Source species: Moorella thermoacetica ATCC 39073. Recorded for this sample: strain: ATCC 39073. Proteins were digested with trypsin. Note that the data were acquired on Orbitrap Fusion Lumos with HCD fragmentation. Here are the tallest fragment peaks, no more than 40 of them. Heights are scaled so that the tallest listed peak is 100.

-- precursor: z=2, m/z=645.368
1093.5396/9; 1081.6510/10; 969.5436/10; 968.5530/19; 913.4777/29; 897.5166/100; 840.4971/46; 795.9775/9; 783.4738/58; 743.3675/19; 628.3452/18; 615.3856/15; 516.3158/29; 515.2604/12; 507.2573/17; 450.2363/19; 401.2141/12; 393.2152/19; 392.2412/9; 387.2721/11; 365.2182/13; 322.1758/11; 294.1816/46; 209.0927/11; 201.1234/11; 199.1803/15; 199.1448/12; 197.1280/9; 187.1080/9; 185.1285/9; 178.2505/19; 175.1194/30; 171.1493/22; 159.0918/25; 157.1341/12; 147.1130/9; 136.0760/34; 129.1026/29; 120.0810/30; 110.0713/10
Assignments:
m/z 175.1194: y1 +R
m/z 387.2721: y3 +LV
m/z 516.3158: y4 +E
m/z 615.3856: y5 +V
m/z 783.4738: y7 +PA
m/z 392.2412: y7²⁺
m/z 840.4971: y8 +G
m/z 897.5166: y9 +G
m/z 968.5530: y10 +A
m/z 209.0927: b2 +[Gln->pyro-Glu]-QP
m/z 322.1758: b3 +L
m/z 393.2152: b4 +A
m/z 450.2363: b5 +G
m/z 507.2573: b6 +G
m/z 294.1816: a3
m/z 365.2182: a4
m/z 157.1341: int. LA-CO
m/z 185.1285: int. LA
Proposed peptides:
- [Gln->pyro-Glu]-QPLAGGPAVELVR	0.99
Elemental formula: C58H96N16O17; Calculated mass: 1288.7139 Da; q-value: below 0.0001; Neutral mass: 1288.721 Da; Order not shown by the fragments: Q1-P2, P7-A8, L11-V12
Apparently also in the isolation window: M[Oxidation]HGYQGWFGLDINPER, 3+, precursor 645.96. Ions: y3 401.2141, y4 515.2604, y5 628.3452, y6 743.3675, y8 913.4777